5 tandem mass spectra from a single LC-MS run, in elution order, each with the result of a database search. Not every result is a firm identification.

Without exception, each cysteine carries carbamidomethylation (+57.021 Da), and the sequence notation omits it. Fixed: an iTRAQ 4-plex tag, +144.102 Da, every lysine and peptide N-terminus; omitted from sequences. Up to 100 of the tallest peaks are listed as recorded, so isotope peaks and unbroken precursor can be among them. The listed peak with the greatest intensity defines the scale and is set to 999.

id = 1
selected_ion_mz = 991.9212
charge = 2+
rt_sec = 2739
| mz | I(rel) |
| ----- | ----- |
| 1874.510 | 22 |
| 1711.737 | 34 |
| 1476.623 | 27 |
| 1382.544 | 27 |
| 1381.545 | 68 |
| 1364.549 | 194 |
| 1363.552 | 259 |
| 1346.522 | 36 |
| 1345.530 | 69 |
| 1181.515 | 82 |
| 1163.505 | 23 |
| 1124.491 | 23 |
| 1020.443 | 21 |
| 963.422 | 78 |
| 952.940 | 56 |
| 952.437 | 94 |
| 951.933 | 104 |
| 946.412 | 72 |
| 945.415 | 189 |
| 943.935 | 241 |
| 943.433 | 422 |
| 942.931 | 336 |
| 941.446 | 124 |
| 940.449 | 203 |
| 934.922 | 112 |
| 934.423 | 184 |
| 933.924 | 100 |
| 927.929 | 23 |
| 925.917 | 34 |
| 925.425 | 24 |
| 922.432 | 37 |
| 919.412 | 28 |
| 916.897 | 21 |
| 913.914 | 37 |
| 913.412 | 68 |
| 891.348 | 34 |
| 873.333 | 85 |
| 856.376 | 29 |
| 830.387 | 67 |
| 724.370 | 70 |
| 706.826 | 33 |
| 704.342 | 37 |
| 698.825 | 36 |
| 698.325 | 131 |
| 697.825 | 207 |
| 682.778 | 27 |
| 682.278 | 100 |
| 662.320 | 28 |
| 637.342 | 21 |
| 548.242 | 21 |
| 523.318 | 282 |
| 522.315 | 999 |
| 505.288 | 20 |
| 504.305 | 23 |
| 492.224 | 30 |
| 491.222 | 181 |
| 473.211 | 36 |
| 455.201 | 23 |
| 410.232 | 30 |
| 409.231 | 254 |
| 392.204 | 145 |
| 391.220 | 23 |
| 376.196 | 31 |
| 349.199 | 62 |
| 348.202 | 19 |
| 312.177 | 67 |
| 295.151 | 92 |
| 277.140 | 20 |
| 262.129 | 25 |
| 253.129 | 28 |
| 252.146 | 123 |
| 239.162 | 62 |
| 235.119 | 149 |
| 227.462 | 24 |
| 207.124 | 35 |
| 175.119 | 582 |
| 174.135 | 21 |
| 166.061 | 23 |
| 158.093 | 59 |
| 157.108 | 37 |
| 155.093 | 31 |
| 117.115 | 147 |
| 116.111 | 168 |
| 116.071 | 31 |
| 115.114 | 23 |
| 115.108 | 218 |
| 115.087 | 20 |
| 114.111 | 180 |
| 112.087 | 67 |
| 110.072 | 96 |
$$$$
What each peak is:
y1 +R	175.119
y2 +H	312.177
y3 +P	409.231
y4 +L	522.315
y5 +D	637.342
y6 +S	724.370
y8 +SE	940.449
b3 +GSS	376.196
b4 +D	491.222
b5 +G	548.242
b6 +R	704.342
y1-H2O	157.108
y1-NH3	158.093
y2-NH3	295.151
y3-H2O	391.220
y3-NH3	392.204
y4-H2O	504.305
y4-NH3	505.288
y8-H2O	922.432
y10-H3PO4	1124.491
y11-H3PO4	1181.515
y13-H3PO4^2+	697.825
b4-H2O	473.211
b8-H3PO4	830.387
b9-H3PO4	945.415
b13-H3PO4	1363.552
b13-H3PO4^2+	682.278
b14-H3PO4	1476.623
a1	174.135
a3	348.202
p-H3PO4^2+	942.931
internal-PH-CO	207.124
internal-PH	235.119
immonium H	110.072
immonium R-NH3	112.087
reporter	114.111
reporter	115.108
reporter	115.114
reporter	116.111
reporter	117.115
y3 M+1	410.232
b4 M+1	492.224
y4 M+1	523.318
b13-H3PO4^2+ M+1	682.778
y13-H3PO4^2+ M+1	698.325
y13-H3PO4^2+ M+2	698.825
y8 M+1	941.446
p-H3PO4^2+ M+1	943.433
p-H3PO4^2+ M+2	943.935
b9-H3PO4 M+1	946.412
b13-H3PO4 M+1	1364.549
Putative peptide: GSSDGRGS(+79.97)DSESDLPHR
Confidence: good
Next best: GSSDGRGSDS(+79.97)ESDLPHR [speculative]
Too few site-determining ions to place the modification firmly.
Molecular formula: C71[13C]3H120N26[15N]O35P; Calculated mass: 1981.8249 Da; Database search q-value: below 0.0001; Order taken from the database: G1-S3, G7-D9, S10-E11

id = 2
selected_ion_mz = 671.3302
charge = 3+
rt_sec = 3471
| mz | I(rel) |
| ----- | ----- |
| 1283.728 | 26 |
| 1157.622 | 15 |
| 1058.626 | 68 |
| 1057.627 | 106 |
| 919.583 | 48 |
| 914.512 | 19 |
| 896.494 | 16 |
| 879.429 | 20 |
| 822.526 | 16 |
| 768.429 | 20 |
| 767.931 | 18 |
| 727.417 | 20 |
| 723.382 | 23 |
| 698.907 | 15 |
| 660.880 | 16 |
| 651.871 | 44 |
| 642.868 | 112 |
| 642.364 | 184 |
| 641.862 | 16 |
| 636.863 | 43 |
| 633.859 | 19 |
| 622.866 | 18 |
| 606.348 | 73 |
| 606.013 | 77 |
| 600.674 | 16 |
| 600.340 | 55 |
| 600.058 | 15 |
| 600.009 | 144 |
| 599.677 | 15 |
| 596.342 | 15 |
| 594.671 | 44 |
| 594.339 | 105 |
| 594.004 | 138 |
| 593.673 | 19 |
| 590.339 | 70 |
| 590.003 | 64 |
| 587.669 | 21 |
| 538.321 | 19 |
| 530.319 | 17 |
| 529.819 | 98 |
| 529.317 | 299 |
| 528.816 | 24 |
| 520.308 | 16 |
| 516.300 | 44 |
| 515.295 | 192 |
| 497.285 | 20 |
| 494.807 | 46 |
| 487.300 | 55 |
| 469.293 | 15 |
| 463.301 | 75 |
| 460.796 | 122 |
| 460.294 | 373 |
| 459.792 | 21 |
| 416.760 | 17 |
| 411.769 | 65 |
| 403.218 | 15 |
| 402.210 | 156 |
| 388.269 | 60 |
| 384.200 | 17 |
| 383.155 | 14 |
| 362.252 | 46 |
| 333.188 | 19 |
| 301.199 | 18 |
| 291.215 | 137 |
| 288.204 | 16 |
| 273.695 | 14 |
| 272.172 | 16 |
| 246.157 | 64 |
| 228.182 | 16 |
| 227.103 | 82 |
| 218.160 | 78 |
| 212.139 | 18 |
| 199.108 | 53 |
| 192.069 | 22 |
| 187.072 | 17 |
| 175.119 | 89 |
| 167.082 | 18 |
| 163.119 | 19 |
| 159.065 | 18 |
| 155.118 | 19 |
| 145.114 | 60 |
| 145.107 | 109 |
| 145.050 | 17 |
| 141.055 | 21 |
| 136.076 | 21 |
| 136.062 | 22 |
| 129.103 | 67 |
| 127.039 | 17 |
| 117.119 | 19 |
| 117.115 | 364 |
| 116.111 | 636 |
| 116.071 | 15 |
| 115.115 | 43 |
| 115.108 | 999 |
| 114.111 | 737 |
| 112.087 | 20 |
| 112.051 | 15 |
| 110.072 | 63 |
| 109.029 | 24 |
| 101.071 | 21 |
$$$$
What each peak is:
y1 +K	291.215
y2 +A	362.252
y3 +T	463.301
y5 +SK	822.526
y5^2+	411.769
y6 +P	919.583
y6^2+	460.294
b1 +T	246.157
b2 +S	333.188
y7-H3PO4^2+	494.807
y8-H3PO4^2+	538.321
b3-H3PO4	402.210
b4-H3PO4	515.295
a1	218.160
reporter	114.111
reporter	115.108
reporter	115.115
reporter	116.111
reporter	117.115
reporter	117.119
b3-H3PO4 M+1	403.218
y6^2+ M+1	460.796
b4-H3PO4 M+1	516.300
Putative peptide: TSS(+79.97)LPESS(+79.97)PSKTAK
Confidence: good
Next best: none in contention
Molecular formula: C71[13C]9H140N19[15N]3O33P2; Calculated mass: 2010.9641 Da; Order taken from the database: S3-S8, S10-K11

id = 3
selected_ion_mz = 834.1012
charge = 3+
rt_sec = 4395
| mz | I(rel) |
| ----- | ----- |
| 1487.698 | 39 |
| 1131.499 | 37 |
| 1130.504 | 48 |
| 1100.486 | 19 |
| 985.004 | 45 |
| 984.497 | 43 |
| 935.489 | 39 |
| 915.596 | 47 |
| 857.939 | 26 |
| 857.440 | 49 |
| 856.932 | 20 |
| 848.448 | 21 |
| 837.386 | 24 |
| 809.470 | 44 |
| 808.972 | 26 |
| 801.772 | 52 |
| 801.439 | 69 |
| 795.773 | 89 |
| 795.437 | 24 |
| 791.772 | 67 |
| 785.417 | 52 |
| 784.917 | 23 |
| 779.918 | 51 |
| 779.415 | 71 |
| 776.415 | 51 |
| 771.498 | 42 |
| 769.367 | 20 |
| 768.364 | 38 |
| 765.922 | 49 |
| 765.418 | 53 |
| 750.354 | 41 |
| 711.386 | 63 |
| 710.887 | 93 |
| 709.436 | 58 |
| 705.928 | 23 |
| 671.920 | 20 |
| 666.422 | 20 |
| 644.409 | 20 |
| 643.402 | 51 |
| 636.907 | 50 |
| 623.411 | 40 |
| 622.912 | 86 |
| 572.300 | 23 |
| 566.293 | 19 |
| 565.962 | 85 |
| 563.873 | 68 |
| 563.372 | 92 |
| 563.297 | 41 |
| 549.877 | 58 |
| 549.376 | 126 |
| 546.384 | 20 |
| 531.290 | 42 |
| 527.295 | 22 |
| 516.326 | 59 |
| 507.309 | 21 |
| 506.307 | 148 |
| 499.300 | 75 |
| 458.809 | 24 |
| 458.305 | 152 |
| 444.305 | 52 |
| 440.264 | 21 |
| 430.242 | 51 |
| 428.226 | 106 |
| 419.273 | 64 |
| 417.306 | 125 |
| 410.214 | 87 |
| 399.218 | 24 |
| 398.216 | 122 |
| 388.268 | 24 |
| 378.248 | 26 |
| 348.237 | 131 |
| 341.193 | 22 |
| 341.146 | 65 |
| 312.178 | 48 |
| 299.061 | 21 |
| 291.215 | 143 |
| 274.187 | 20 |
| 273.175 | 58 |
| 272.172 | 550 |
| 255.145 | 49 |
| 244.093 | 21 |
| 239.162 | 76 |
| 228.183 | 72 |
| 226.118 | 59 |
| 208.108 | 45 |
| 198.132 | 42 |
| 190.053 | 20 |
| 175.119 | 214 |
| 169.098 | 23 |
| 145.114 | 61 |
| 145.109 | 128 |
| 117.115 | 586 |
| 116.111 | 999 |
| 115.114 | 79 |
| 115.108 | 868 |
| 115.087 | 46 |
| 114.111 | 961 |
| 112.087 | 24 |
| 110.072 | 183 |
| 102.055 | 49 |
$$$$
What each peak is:
y1 +R	175.119
y2 +P	272.172
b1 +K	417.306
b3 +PE	643.402
b4 +K	915.596
b4^2+	458.305
b6^2+ +PL	563.372
b7^2+ +F	636.907
y2-NH3	255.145
y3-H3PO4	341.193
y4-H3PO4	428.226
y7-H3PO4	768.364
y11-H3PO4	1130.504
b11-H2O^2+	808.972
b11-NH3^2+	809.470
p-H3PO4^3+	801.439
internal-PQD	341.146
internal-PEK	499.300
internal-PEKPL	709.436
immonium E	102.055
immonium R-NH3	112.087
intact tag	145.109
reporter	114.111
reporter	115.108
reporter	115.114
reporter	116.111
reporter	117.115
y2 M+1	273.175
b4^2+ M+1	458.809
b6^2+ M+1	563.873
b3 M+1	644.409
y7-H3PO4 M+1	769.367
p-H3PO4^3+ M+1	801.772
y11-H3PO4 M+1	1131.499
Putative peptide: KPEKPLFSSTSPQDSS(+79.97)PR
Confidence: good
Next best: none in contention
Molecular formula: C98[13C]9H175N27[15N]3O36P; Calculated mass: 2499.2736 Da; Order taken from the database: P2-E3, P5-L6, S8-S16

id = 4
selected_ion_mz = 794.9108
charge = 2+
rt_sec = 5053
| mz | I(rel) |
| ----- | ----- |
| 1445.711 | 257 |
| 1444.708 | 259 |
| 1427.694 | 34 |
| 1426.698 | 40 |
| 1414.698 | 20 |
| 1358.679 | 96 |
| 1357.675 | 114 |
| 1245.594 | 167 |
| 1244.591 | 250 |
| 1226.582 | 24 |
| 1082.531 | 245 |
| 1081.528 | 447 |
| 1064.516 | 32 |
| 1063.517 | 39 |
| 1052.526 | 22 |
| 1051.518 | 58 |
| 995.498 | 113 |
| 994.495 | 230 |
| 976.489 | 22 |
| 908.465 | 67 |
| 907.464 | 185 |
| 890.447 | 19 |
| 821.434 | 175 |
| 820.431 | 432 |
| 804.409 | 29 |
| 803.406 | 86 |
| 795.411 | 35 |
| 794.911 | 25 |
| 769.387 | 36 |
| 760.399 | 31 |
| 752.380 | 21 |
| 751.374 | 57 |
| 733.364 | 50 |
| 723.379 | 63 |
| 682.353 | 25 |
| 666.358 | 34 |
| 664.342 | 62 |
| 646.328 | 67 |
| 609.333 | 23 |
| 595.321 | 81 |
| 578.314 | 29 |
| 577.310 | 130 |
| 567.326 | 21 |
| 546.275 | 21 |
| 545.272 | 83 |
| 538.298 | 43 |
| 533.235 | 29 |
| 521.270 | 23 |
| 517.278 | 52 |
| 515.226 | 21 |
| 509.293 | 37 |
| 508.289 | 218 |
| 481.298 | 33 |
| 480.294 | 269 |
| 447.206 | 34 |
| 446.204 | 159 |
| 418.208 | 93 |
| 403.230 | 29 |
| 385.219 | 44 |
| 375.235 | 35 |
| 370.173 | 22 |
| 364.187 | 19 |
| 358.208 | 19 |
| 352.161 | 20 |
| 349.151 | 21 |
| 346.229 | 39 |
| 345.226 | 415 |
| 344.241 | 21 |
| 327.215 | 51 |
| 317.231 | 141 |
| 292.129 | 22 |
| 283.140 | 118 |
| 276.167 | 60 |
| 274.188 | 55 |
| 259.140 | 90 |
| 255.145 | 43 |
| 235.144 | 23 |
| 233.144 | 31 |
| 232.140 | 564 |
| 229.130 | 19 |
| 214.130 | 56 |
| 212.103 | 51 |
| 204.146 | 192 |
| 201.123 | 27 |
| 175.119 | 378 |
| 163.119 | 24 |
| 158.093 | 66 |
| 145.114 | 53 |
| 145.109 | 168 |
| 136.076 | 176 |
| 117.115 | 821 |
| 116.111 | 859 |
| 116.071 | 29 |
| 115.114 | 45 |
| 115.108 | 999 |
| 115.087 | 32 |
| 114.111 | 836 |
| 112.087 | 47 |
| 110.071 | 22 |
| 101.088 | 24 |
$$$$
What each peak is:
y1 +R	175.119
y2 +T	276.167
y3 +V	375.235
y4 +Y	538.298
y5 +A	609.333
y6 +G	666.358
y7 +G	723.379
y8 +P	820.431
y9 +S	907.464
y10 +S	994.495
y11 +S	1081.528
y12 +Y	1244.591
y13 +L	1357.675
b1 +S	232.140
b2 +L	345.226
b3 +Y	508.289
b4 +S	595.321
b5 +S	682.353
b6 +S	769.387
b10	1051.518
b13 +YVT	1414.698
y1-NH3	158.093
y2-NH3	259.140
y3-NH3	358.208
y4-NH3	521.270
y8-NH3	803.406
y10-H2O	976.489
y11-H2O	1063.517
y12-H2O	1226.582
b2-H2O	327.215
b4-H2O	577.310
b5-H2O	664.342
b6-H2O	751.374
a1	204.146
a2	317.231
a3	480.294
a4	567.326
p^2+	794.911
internal-VT	201.123
internal-PGG	212.103
internal-PGGA	283.140
internal-GAY	292.129
internal-GGAY	349.151
internal-LYS	364.187
internal-PGGAY	446.204
internal-PGGAYV	545.272
immonium R-NH3	112.087
immonium Y	136.076
intact tag	145.109
reporter	114.111
reporter	115.108
reporter	115.114
reporter	116.111
reporter	117.115
b1 M+1	233.144
b2 M+1	346.229
internal-PGGAY M+1	447.206
a3 M+1	481.298
b3 M+1	509.293
internal-PGGAYV M+1	546.275
b4-H2O M+1	578.314
b6-H2O M+1	752.380
p^2+ M+1	795.411
y8-NH3 M+1	804.409
y8 M+1	821.434
y9 M+1	908.465
y10 M+1	995.498
b10 M+1	1052.526
y11-H2O M+1	1064.516
y11 M+1	1082.531
y12 M+1	1245.594
y13 M+1	1358.679
Putative peptide: SLYSSSPGGAYVTR
Confidence: firm
Next best: none in contention
Molecular formula: C67[13C]3H109N18[15N]O23; Calculated mass: 1587.8015 Da; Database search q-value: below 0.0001; Order taken from the database: none

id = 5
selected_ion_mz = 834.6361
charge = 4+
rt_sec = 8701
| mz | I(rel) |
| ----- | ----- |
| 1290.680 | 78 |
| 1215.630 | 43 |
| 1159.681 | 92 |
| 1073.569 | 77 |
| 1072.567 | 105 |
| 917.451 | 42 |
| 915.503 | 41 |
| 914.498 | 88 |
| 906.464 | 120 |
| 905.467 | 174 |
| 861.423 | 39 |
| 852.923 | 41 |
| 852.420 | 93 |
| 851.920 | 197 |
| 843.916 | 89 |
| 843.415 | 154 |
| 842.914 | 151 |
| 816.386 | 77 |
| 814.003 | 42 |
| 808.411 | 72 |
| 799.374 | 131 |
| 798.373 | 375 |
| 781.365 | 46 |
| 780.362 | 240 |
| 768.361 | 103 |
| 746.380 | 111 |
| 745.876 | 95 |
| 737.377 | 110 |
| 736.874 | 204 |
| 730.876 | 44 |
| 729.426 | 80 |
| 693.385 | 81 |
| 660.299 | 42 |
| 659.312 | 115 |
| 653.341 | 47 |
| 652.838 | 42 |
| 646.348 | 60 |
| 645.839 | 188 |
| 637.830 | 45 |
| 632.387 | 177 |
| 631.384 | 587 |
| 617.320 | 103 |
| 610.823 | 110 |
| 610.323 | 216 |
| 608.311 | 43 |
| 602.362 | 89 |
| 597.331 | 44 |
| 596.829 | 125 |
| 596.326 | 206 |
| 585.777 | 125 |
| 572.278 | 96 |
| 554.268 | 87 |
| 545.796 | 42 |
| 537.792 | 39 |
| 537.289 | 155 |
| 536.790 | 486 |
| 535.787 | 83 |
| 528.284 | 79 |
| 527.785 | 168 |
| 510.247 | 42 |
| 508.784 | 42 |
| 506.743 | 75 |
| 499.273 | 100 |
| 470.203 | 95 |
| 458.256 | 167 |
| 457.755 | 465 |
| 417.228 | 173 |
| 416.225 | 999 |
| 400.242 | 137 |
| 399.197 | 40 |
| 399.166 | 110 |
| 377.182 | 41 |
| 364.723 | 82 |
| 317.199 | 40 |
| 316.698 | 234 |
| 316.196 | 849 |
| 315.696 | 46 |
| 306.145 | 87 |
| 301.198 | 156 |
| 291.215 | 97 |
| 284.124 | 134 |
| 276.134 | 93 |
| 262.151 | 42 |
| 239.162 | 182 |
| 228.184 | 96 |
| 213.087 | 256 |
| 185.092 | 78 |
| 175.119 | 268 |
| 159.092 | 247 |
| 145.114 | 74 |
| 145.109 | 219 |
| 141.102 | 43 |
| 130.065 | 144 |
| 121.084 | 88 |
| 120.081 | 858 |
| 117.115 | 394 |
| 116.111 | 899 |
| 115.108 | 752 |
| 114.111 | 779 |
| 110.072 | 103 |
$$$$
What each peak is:
y1 +R	175.119
y2 +S	262.151
y4 +PG	416.225
b6^2+	506.743
b8^2+ +TG	585.777
b9^2+ +F	659.312
b11^2+ +AF	768.361
y4-NH3	399.197
y6-H3PO4	572.278
y8-H3PO4	798.373
y9-H3PO4^2+	535.787
y10-H3PO4^2+	617.320
y11-H3PO4^2+	652.838
y12-H3PO4^2+	745.876
y14-H3PO4^2+	851.920
b3-H3PO4	631.384
b3-H3PO4^2+	316.196
b4-H3PO4^2+	364.723
b5-H3PO4^2+	400.242
b6-H3PO4	914.498
b6-H3PO4^2+	457.755
b8-H3PO4	1072.567
b8-H3PO4^2+	536.790
b9-H3PO4^2+	610.323
b10-H3PO4	1290.680
b10-H3PO4^2+	645.839
internal-PD-CO	185.092
internal-PD	213.087
internal-GFA	276.134
internal-PAD	284.124
internal-TGF	306.145
internal-TGFA	377.182
internal-PDW	399.166
internal-PDWA	470.203
internal-WAYK	693.385
internal-PDWAYK	905.467
immonium F	120.081
immonium W	159.092
intact tag	145.109
reporter	114.111
reporter	115.108
reporter	116.111
reporter	117.115
immonium F M+1	121.084
b3-H3PO4^2+ M+1	316.698
b3-H3PO4^2+ M+2	317.199
y4 M+1	417.228
b6-H3PO4^2+ M+1	458.256
b8-H3PO4^2+ M+1	537.289
b8-H3PO4^2+ M+2	537.792
b9-H3PO4^2+ M+1	610.823
b3-H3PO4 M+1	632.387
y11-H3PO4^2+ M+1	653.341
y12-H3PO4^2+ M+1	746.380
y8-H3PO4 M+1	799.374
y14-H3PO4^2+ M+1	852.420
y14-H3PO4^2+ M+2	852.923
internal-PDWAYK M+1	906.464
b6-H3PO4 M+1	915.503
b8-H3PO4 M+1	1073.569
Putative peptide: MKT(+79.97)PADTGFAFPDWAYKPESS(+79.97)PGSR
Confidence: fair
Next best: MKT(+79.97)PADTGFAFPDWAYKPES(+79.97)SPGSR [speculative]
Too few site-determining ions to place the modification firmly.

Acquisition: Biological source: Mus musculus. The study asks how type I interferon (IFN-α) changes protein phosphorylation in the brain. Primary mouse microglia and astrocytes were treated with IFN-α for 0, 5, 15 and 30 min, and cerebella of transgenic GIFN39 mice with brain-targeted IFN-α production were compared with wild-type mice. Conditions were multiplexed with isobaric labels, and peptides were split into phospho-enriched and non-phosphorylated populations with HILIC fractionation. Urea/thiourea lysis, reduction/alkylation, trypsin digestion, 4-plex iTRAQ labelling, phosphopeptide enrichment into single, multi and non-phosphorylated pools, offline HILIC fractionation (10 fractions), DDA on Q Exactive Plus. Experimental condition: material: primary astrocytes; extract: singly phosphorylated peptides; fraction: 2. Digestion was done with trypsin.